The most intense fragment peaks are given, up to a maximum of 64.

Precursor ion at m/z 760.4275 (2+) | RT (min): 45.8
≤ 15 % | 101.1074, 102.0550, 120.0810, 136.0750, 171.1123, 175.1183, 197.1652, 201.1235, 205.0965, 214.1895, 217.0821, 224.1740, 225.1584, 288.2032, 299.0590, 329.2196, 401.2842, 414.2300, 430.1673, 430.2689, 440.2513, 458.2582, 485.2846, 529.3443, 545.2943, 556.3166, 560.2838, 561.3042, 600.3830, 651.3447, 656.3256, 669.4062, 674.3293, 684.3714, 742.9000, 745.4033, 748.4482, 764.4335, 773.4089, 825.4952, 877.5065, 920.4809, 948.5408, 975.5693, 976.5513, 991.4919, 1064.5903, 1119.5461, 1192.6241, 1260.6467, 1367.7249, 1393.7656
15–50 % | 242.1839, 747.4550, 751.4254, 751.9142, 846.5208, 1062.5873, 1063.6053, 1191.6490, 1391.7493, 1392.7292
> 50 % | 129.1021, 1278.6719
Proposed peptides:
1. KLSESEVFAQLIR 99%
Modifications: none | Calculated mass: 1518.8406 Da | Error: -0.1 ppm | Share of listed intensity explained: 61% | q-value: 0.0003
Annotation:
- a1, 101.1074
- imm. E, 102.0550
- imm. F, 120.0810
- y1, 175.1183
- internal LS, 201.1235
- a2, 214.1895
- internal SE, 217.0821
- b2-H2O, 224.1740
- b2-NH3, 225.1584
- b2, 242.1839
- y2, 288.2032
- b3, 329.2196
- y3, 401.2842
- a4, 430.2689
- b4-H2O, 440.2513
- b4, 458.2582
- y4, 529.3443
- b5, 545.2943
- b10^2+, 560.2838
- y5, 600.3830
- b6-H2O, 656.3256
- b6, 674.3293
- a7, 745.4033
- y6, 747.4550
- parent-H2O^2+, 751.4254
- parent-NH3^2+, 751.9142
- b7, 773.4089
- y7, 846.5208
- b8, 920.4809
- y8, 975.5693
- b9, 991.4919
- y9, 1062.5873
- b10, 1119.5461
- y10, 1191.6490
- y11-H2O, 1260.6467
- y11, 1278.6719
- y12, 1391.7493
Likely interfering peptide: FGAGNILLKPASEGTGVIAGGPVR (3+, m/z 761.09): b2 205.0965, y5 485.2846, y6 556.3166, y7 669.4062, y9 825.4952, y15 1367.7249

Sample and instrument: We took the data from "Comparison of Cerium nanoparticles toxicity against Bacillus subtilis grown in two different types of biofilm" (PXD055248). Sampled organism(s): Bacillus subtilis. Cell pellets lysed in urea/CTAB buffer, proteins embedded in photopolymerised polyacrylamide plugs, reduced, alkylated, in-gel trypsin digestion; nanoLC C18 (nanoACQUITY) coupled to Q Exactive Plus, positive mode, top-10 data-dependent HCD. For digestion, trypsin was used.